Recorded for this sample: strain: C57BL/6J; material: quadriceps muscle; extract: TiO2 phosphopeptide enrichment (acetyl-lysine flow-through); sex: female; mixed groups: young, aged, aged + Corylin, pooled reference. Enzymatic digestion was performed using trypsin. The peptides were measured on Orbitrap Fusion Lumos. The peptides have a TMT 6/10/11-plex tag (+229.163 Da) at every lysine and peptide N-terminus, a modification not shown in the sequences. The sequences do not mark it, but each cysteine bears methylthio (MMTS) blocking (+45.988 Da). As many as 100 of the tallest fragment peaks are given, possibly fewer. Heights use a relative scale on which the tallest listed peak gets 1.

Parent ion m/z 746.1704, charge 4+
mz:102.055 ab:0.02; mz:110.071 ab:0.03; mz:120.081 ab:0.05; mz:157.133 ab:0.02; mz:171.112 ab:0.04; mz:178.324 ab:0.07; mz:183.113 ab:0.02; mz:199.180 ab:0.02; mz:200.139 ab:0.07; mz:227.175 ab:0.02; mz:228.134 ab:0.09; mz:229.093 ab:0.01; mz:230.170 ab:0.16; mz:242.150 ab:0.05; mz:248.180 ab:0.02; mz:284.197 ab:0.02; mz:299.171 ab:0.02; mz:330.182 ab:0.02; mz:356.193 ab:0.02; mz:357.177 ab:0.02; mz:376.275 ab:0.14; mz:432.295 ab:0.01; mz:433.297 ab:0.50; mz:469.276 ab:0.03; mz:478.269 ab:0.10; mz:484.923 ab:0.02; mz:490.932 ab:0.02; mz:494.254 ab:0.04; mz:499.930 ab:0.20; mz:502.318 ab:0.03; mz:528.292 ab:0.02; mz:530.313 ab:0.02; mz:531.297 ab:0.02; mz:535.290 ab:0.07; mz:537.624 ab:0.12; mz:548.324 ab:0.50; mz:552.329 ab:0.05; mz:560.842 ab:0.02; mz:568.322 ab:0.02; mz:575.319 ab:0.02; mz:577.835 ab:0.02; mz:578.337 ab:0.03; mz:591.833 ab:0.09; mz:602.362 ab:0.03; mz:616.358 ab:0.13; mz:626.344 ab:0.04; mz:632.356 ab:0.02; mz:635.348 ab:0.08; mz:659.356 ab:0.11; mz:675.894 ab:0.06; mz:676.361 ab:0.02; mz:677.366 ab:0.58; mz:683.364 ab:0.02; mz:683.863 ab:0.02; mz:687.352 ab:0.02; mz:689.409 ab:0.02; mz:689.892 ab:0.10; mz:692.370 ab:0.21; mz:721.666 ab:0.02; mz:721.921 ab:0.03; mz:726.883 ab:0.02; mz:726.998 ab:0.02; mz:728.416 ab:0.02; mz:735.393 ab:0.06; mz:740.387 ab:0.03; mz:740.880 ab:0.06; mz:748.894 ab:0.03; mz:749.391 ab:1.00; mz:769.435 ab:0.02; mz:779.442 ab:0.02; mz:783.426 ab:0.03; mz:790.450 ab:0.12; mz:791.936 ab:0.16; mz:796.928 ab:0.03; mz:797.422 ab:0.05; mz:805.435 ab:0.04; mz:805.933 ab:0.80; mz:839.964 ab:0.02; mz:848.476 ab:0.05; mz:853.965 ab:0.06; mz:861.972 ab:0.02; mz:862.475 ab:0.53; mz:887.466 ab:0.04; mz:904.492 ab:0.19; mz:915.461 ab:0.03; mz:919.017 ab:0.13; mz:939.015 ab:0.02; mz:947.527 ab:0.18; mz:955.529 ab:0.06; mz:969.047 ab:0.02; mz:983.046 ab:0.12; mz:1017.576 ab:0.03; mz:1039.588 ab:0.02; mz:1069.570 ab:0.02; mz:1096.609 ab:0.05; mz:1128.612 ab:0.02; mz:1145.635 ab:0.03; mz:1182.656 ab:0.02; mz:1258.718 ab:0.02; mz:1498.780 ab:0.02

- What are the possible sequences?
  FRGHLDNISNNLLIGAINIEN(+0.98)GK
Estimated confidence: 0.99

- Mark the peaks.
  [(102.055, "immonium E"), (110.071, "immonium H"), (120.081, "immonium F"), (171.112, "int(IG)"), (199.180, "int(LL-CO)"), (200.139, "int(NI-CO)"), (227.175, "int(LL)"), (228.134, "int(NI)"), (229.093, "int(NN)"), (230.170, "tag ion"), (242.150, "int(IGA)"), (284.197, "int(LIG)"), (299.171, "int(AIN)"), (330.182, "y4-H2O^2"), (356.193, "int(GAIN)"), (357.177, "int(NIE)"), (376.275, "y1"), (433.297, "y2"), (478.269, "b6^2"), (499.930, "b11^3"), (530.313, "y3-H2O"), (531.297, "y3-NH3"), (535.290, "b7^2"), (537.624, "b12^3"), (548.324, "y3"), (575.319, "b13^3"), (591.833, "b8^2"), (626.344, "b9-H2O^2"), (635.348, "b9^2"), (659.356, "y4-H2O"), (677.366, "y4"), (683.364, "b10-H2O^2"), (683.863, "b10-H2O^2 M+1"), (692.370, "b10^2"), (740.387, "b11-H2O^2"), (740.880, "b11-NH3^2"), (749.391, "b11^2"), (790.450, "y5"), (796.928, "b12-H2O^2"), (797.422, "b12-NH3^2"), (805.933, "b12^2"), (848.476, "y14-NH3^2"), (853.965, "b13-NH3^2"), (862.475, "b13^2"), (887.466, "y6-NH3"), (904.492, "y6"), (919.017, "b14^2"), (939.015, "b15-NH3^2"), (947.527, "b15^2"), (955.529, "b6"), (983.046, "b16^2"), (1017.576, "y7"), (1039.588, "b17^2"), (1069.570, "b7"), (1096.609, "b18^2"), (1128.612, "y9-NH3"), (1145.635, "y9"), (1182.656, "b8"), (1258.718, "y10")]

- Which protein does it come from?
  Aconitate hydratase, mitochondrial (Aco2, Q99KI0), residues 606 to 628.

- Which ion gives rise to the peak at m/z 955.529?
  Ion b6 is the peak at m/z 955.529: the first 6 residues (FRGHLD), charge 1+.

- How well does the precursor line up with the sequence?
  Expected m/z 746.1698; deviation +0.8 ppm.